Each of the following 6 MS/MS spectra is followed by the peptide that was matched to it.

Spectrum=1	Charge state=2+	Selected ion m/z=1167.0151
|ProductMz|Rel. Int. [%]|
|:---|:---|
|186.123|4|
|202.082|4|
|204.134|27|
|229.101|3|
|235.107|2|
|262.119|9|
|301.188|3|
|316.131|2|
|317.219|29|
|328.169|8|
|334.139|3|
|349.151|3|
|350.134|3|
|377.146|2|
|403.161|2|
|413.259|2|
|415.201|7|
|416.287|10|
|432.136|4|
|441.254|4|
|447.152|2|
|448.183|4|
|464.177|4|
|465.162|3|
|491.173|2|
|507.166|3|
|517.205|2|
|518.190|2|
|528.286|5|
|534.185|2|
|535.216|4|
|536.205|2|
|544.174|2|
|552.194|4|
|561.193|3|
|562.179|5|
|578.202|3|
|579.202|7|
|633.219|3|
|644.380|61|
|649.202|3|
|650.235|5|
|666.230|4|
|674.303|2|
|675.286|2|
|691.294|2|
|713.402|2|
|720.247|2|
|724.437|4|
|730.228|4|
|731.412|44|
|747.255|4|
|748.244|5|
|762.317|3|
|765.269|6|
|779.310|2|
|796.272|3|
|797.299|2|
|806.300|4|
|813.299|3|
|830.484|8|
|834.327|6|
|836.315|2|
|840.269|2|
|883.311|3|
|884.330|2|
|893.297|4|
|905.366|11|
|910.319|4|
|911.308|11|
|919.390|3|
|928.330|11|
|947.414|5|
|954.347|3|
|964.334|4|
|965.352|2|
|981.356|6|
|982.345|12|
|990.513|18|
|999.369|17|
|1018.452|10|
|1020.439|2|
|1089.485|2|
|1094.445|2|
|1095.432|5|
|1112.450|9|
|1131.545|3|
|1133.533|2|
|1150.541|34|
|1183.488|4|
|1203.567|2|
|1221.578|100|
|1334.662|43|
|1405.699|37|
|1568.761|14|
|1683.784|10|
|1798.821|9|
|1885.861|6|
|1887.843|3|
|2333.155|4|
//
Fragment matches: y2 +GK at 204.134, y3 +I at 317.219, y4 +V at 416.287, y6 +PM at 644.380, y7 +S at 731.412, y8 +V at 830.484, y9 +C(cam) at 990.513, y10 +C(cam) at 1150.541, y11 +A at 1221.578, y12 +I at 1334.662, y13 +A at 1405.699, y14 +Y at 1568.761, y15 +D at 1683.784, y16 +D at 1798.821, y17 +S at 1885.861, b3 +ADF at 334.139, b4 +N at 448.183, b5 +S at 535.216, b6 +D at 650.235, b7 +D at 765.269, b8 +Y at 928.330, b9 +A at 999.369, b10 +I at 1112.450, b11 +A at 1183.488, y2-H2O at 186.123, y7-H2O at 713.402, y11-H2O at 1203.567, b3-H2O at 316.131, b5-H2O at 517.205, b5-NH3 at 518.190, b6-NH3 at 633.219, b7-H2O at 747.255, b7-NH3 at 748.244, b8-H2O at 910.319, b8-NH3 at 911.308, b9-H2O at 981.356, b9-NH3 at 982.345, b10-H2O at 1094.445, b10-NH3 at 1095.432, internal NS at 202.082, internal PM at 229.101, internal YA at 235.107, internal FN at 262.119, internal PMV at 328.169, internal FNS at 349.151, internal DYA at 350.134, internal DFN at 377.146, internal VSPM at 415.201, internal NSDD at 432.136, internal PMVI at 441.254, internal DFNS at 464.177, internal DDYA at 465.162, internal AC(cam)C(cam)V at 491.173, internal C(cam)C(cam)VS at 507.166
Possible sequences:
1. ADFNSDDYAIAC(cam)C(cam)VSPMVIGK (prob. 0.99)

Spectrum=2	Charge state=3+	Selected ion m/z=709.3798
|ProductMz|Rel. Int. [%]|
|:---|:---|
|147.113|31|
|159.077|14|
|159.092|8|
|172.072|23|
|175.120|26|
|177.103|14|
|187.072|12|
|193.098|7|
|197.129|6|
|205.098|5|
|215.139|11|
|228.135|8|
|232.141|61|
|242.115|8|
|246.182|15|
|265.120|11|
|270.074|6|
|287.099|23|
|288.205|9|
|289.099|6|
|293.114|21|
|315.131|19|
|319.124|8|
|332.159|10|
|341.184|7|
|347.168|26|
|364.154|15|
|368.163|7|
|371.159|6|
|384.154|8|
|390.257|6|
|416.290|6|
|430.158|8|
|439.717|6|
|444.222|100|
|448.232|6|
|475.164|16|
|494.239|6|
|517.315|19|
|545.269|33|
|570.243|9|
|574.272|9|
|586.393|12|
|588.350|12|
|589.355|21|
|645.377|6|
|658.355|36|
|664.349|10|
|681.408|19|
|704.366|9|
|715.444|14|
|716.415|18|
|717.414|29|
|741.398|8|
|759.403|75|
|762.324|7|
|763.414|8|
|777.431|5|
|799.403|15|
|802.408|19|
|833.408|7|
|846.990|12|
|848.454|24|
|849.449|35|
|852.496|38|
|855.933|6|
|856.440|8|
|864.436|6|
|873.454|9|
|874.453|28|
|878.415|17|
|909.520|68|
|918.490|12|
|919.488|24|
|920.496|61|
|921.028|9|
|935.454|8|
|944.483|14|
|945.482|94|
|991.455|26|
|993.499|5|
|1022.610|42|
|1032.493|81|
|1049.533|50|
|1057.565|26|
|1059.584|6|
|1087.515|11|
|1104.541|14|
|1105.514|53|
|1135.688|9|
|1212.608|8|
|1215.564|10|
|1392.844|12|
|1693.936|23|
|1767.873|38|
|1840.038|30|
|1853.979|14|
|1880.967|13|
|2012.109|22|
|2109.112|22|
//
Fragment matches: y1 +K at 147.113, y2 +V at 246.182, y4 +GI at 416.290, y6 +GI at 586.393, y7 +E at 715.444, y8 +H at 852.496, y9 +G at 909.520, y10 +L at 1022.610, y11 +I at 1135.688, y14 +TGV at 1392.844, y17^2+ +GDK at 846.990, y18 +F at 1840.038, y20 +GD at 2012.109, b2 +NG at 172.072, b3 +D at 287.099, b10 at 991.455, b11 +I at 1104.541, b17^2+ at 855.933, b18 +G at 1767.873, b19 +I at 1880.967, b3-NH3 at 270.074, b11-NH3 at 1087.515, internal GIG at 228.135, b17^2+ 13C at 856.440
Possible sequences:
1. NGDFGDKTGVILGHEGIGIVK (prob. 0.99)

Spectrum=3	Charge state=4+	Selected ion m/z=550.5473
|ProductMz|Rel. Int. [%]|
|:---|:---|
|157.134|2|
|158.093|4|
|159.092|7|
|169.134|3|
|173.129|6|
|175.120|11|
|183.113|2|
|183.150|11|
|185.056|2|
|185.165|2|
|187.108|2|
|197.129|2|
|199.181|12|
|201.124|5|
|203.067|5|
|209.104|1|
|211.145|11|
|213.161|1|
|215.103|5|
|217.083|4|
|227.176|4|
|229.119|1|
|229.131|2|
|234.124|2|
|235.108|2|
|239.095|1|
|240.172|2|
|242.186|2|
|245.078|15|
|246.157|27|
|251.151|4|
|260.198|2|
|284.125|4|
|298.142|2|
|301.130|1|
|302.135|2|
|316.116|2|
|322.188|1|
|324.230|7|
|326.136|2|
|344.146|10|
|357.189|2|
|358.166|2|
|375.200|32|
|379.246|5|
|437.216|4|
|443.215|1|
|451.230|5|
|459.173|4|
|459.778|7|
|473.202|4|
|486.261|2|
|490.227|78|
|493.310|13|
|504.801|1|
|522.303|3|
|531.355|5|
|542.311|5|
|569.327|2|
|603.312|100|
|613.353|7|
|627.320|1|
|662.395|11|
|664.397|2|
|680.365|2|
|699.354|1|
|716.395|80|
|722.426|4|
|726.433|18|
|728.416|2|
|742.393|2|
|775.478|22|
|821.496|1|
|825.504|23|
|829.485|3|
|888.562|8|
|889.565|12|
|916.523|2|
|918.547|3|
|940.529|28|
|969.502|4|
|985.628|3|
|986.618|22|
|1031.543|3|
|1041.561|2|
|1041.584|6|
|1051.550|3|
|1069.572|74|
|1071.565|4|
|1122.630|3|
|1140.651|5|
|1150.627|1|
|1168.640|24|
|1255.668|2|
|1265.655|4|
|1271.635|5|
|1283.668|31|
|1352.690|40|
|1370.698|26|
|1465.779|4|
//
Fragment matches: y1 +R at 175.120, y2 +A at 246.157, y3 +E at 375.200, y4 +D at 490.227, y5 +I at 603.312, y6 +L at 716.395, y7 +I at 829.485, y9 +DS at 1031.543, b2 +KL at 242.186, b3 +H at 379.246, b4 +Y at 542.311, b5 +A at 613.353, b6 +L at 726.433, b7 +V at 825.504, b8 +D at 940.529, b9 +E at 1069.572, b10 +V at 1168.640, b11 +D at 1283.668, b12 +S at 1370.698, b13^2+ +I at 742.393, y1-NH3 at 158.093, y2-NH3 at 229.131, y3-H2O at 357.189, y4-NH3 at 473.202, b10-H2O at 1150.627, b11-H2O at 1265.655, b12-H2O at 1352.690, b13-H2O at 1465.779, a10 at 1140.651, a11 at 1255.668, internal SI-CO at 173.129, internal SI-H2O at 183.113, internal DS-H2O at 185.056, internal LV-CO at 185.165, internal VD-CO at 187.108, internal IL-CO at 199.181, internal SI at 201.124, internal DS at 203.067, internal LV at 213.161, internal VD at 215.103, internal DE-CO at 217.083, internal IL at 227.176, internal EV at 229.119, internal YA at 235.108, internal DE at 245.078, internal LH at 251.151, internal VDS-H2O at 284.125, internal HY at 301.130, internal VDS at 302.135, internal DEA at 316.116, internal VDE-H2O at 326.136, internal VDE at 344.146, internal VDEV at 443.215, internal DEVD at 459.173
Possible sequences:
1. KLHYALVDEVDSILIDEAR (prob. 0.99)

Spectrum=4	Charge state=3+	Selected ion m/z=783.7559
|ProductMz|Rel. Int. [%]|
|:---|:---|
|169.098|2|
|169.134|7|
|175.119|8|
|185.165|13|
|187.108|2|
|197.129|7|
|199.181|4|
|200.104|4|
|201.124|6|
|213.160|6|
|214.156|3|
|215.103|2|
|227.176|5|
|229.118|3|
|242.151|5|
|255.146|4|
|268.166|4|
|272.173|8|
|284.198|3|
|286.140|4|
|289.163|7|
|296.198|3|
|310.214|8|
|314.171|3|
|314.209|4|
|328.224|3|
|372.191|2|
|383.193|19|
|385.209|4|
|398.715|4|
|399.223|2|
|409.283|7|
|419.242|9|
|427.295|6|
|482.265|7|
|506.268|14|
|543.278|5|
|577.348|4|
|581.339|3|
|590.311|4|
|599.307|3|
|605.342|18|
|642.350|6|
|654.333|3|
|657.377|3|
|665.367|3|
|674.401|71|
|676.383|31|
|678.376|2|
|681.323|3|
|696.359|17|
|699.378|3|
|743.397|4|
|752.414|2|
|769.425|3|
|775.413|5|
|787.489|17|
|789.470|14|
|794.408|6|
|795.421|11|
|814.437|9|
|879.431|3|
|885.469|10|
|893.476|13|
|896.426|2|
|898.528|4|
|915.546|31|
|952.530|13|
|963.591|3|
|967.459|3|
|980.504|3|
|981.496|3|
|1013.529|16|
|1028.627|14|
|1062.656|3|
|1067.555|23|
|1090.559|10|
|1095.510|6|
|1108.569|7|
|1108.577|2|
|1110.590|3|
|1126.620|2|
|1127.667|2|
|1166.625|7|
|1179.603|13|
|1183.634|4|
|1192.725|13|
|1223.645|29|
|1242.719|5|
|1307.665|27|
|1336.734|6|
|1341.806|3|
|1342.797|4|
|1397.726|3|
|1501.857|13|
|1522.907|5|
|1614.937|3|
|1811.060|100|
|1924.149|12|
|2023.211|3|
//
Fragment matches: y1 +R at 175.119, y2 +P at 272.173, y3 +F at 419.242, y4 +S at 506.268, y5 +V at 605.342, y6 +A at 676.383, y7 +L at 789.470, y8 +Y at 952.530, y9 +D at 1067.555, y10 +V at 1166.625, y11 +G at 1223.645, y12 +I at 1336.734, b5 at 543.278, b6 +V at 642.350, b7 +T at 743.397, b8 +A at 814.437, b9 +A at 885.469, b10 +Q at 1013.529, b11 +I at 1126.620, b12 +G at 1183.634, b14 +VD at 1397.726, b14^2+ at 699.378, y2-NH3 at 255.146, y15-NH3^2+ at 795.421, b8-H2O^2+ at 398.715, internal LAV at 284.198, internal IVT-H2O at 296.198, internal IVT at 314.209, internal TAAQ at 372.191, internal IGVD at 385.209, internal ADIV at 399.223
Possible sequences:
1. DKADIVTAAQIGVDYLAVSFPR (prob. 0.99)

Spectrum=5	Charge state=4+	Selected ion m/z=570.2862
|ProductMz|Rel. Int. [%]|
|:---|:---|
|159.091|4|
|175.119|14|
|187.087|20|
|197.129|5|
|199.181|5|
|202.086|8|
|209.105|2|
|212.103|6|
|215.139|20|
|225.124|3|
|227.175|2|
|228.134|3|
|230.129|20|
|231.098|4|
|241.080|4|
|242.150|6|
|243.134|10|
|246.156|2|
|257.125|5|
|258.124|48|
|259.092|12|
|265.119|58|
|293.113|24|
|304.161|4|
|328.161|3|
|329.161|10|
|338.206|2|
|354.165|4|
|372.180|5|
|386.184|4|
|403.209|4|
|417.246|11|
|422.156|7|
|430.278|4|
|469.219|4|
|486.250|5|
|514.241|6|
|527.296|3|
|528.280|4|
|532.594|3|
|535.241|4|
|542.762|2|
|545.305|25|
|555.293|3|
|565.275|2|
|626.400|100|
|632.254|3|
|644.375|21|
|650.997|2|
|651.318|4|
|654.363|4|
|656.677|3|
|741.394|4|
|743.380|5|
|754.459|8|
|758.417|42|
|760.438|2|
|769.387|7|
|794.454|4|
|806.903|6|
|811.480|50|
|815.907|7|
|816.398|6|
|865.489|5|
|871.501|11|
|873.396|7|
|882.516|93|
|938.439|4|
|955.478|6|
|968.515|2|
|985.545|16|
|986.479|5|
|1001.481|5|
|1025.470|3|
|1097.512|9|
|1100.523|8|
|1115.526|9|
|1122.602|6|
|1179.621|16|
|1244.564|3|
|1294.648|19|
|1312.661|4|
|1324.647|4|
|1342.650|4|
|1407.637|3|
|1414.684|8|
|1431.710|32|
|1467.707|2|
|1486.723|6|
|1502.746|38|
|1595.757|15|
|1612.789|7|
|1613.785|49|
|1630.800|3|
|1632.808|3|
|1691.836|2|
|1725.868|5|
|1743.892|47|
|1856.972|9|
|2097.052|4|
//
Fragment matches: y1 +R at 175.119, y2 +E at 304.161, y3 +L at 417.246, y4 +Q at 545.305, y5 +V at 644.375, y6 +N at 758.417, y7 +L at 871.501, y8 +N at 985.545, y9 +H at 1122.602, y10 +G at 1179.621, y11 +D at 1294.648, y12 +H at 1431.710, y13 +A at 1502.746, y14 +Q at 1630.800, y14^2+ at 815.907, y15 +I at 1743.892, y16 +I at 1856.972, b2 +YE at 293.113, b3 +E at 422.156, b4 +I at 535.241, b12 at 1407.637, y4-H2O at 527.296, y4-NH3 at 528.280, y6-NH3 at 741.394, y8-NH3 at 968.515, y12-NH3 at 1414.684, y14-H2O at 1612.789, y14-NH3 at 1613.785, y14-H2O^2+ at 806.903, y15-H2O at 1725.868, y18-H2O at 2097.052, a2 at 265.119, internal II-CO at 199.181, internal AH at 209.105, internal EI-CO at 215.139, internal EI-H2O at 225.124, internal II at 227.175, internal NL at 228.134, internal EE-CO at 231.098, internal EE-H2O at 241.080, internal IQ at 242.150, internal EI at 243.134, internal EE at 259.092, internal EEI-H2O at 354.165, internal EEI at 372.180
Possible sequences:
1. YEEIIQAHDGHNLNVQLER (prob. 0.99)

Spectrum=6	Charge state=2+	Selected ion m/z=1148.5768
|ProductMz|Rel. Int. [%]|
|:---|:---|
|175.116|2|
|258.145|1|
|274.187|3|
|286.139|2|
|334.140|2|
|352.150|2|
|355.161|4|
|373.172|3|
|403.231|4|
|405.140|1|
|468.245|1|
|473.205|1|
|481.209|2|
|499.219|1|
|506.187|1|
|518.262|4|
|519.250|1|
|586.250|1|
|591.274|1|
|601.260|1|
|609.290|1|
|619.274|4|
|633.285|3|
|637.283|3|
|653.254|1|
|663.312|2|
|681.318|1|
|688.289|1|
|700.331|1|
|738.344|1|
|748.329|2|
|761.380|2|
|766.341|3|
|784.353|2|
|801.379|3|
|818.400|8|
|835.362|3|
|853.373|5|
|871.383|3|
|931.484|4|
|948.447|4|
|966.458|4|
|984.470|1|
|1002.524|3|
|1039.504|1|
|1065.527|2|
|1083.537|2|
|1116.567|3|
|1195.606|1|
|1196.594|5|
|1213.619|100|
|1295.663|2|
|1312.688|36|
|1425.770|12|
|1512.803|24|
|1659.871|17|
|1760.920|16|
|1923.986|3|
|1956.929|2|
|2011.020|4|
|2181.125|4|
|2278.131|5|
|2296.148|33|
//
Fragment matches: y2 +VR at 274.187, y3 +E at 403.231, y4 +D at 518.262, y5 +D at 633.285, y6 +K at 761.380, y7 +G at 818.400, y8 +L at 931.484, y9 +A at 1002.524, y10 +N at 1116.567, y11 +P at 1213.619, y12 +V at 1312.688, y13 +I at 1425.770, y14 +S at 1512.803, y15 +F at 1659.871, y16 +T at 1760.920, y17 +Y at 1923.986, y18 +S at 2011.020, y20 +GI at 2181.125, b3 +DGI at 286.139, b4 +S at 373.172, b6 +YT at 637.283, b7 +F at 784.353, b8 +S at 871.383, b9 +I at 984.470, b10 +V at 1083.537, y7-NH3 at 801.379, y11-H2O at 1195.606, y11-NH3 at 1196.594, y12-NH3 at 1295.663, b4-H2O at 355.161, b6-H2O at 619.274, b7-H2O at 766.341, b8-H2O at 853.373, b9-H2O at 966.458, b10-H2O at 1065.527, a3 at 258.145, a6 at 609.290, precursor at 2296.148, internal SYT-H2O at 334.140, internal SYT at 352.150, internal SYTF at 499.219
Possible sequences:
1. DGISYTFSIVPNALGKDDEVR (prob. 0.99)

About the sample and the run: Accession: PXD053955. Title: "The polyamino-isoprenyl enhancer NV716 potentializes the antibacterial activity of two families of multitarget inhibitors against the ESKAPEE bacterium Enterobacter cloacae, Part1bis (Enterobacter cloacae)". Organism: Enterobacter cloacae. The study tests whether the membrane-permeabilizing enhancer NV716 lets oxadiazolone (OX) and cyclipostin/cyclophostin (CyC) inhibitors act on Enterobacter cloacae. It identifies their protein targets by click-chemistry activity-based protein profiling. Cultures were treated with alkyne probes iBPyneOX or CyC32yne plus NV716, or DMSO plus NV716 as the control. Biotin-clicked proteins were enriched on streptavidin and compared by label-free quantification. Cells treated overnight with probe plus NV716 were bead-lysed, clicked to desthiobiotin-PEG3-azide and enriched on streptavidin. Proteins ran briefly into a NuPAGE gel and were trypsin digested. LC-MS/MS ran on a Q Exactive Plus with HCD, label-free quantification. Protein cleavage by trypsin. Mass spectrometer used: Q Exactive Plus. Charge deconvolution was applied to those fragments whose charge was readable.